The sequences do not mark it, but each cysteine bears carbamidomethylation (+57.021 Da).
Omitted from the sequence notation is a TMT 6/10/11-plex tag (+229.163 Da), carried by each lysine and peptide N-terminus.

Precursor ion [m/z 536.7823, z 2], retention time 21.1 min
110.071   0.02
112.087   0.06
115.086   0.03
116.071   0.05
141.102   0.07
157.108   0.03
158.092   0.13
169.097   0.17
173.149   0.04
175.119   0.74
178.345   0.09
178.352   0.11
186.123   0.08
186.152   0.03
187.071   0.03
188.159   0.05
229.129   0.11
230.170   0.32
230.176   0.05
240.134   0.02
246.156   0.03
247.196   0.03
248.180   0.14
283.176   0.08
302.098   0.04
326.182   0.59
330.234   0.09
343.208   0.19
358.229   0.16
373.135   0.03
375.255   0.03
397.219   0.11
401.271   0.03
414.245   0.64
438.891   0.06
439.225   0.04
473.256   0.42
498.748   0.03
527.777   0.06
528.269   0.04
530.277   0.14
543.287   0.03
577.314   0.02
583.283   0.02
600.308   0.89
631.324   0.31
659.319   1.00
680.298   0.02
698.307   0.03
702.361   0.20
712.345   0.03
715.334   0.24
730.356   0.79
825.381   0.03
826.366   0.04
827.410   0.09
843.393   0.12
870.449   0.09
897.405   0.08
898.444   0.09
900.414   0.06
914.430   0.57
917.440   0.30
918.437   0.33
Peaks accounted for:
| m/z | ion |
|---|---|
| 175.119 | y1 +R |
| 246.156 | y2 +A |
| 343.208 | y3 +P |
| 414.245 | y4 +A |
| 543.287 | y5 +E |
| 600.308 | y6 +G |
| 715.334 | y7 +D |
| 358.229 | b1 +Q |
| 473.256 | b2 +D |
| 530.277 | b3 +G |
| 659.319 | b4 +E |
| 730.356 | b5 +A |
| 827.410 | b6 +P |
| 898.444 | b7 +A |
| 157.108 | y1-H2O |
| 158.092 | y1-NH3 |
| 229.129 | y2-NH3 |
| 326.182 | y3-NH3 |
| 397.219 | y4-NH3 |
| 583.283 | y6-NH3 |
| 698.307 | y7-NH3 |
| 712.345 | b5-H2O |
| 330.234 | a1 |
| 631.324 | a4 |
| 702.361 | a5 |
| 870.449 | a7 |
| 527.777 | parent-H2O^2+ |
| 528.269 | parent-NH3^2+ |
| 141.102 | int(AP-CO) |
| 169.097 | int(AP) |
| 187.071 | int(GE) |
| 240.134 | int(APA) |
| 302.098 | int(DGE) |
| 373.135 | int(DGEA) |
| 112.087 | immonium R-NH3 |
| 230.170 | whole tag |
Top candidate: QDGEAPAR
Confidence in the match: 99%
Next best: -
Formula: C41[13C]4H74N13[15N]O16 | Calculated mass: 1071.5512 Da | Mass error: -1.1 ppm | Matched intensity: 76% | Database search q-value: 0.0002 | Neutral mass: 1071.550 Da | Order not fixed by the main ion series: none

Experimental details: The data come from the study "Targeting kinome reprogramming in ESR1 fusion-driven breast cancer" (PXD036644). The study's record names Homo sapiens and Mus musculus. Sample details: material: patient-derived xenograft tumor; clinical group: ER-positive breast cancer; fraction: 04. Proteins were subjected to digestion with trypsin. Fragment spectra were generated by HCD and measured on LTQ Orbitrap.